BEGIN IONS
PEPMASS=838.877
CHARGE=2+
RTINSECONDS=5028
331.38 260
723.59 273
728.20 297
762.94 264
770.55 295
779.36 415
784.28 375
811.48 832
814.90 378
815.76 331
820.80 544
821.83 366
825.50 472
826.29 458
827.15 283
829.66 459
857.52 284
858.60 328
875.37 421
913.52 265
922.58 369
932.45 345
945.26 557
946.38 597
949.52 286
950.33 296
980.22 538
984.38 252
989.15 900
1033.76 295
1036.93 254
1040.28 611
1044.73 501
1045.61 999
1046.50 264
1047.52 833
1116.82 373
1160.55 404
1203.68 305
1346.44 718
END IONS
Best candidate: C(pam)GVGEITAFDTSDYK (99%)
Calculated mass: 1675.7400 Da
Matched intensity: 25%
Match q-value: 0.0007
Order not shown by the fragments: C1-G2, G4-E5, D10-K15
Fragment ions:
723.59	y13^2+
728.20	y6
829.66	precursor-H2O^2+
875.37	y7
946.38	y8
949.52	b9
1047.52	y9
1160.55	y10
1346.44	y12

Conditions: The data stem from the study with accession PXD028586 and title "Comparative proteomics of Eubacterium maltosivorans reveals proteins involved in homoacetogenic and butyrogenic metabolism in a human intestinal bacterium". Sample from Eubacterium maltosivorans. The protein sample was treated with trypsin for digestion. Recorded with CID fragmentation (instrument: LTQ Orbitrap). Expect fragment mass errors of up to 0.5 m/z.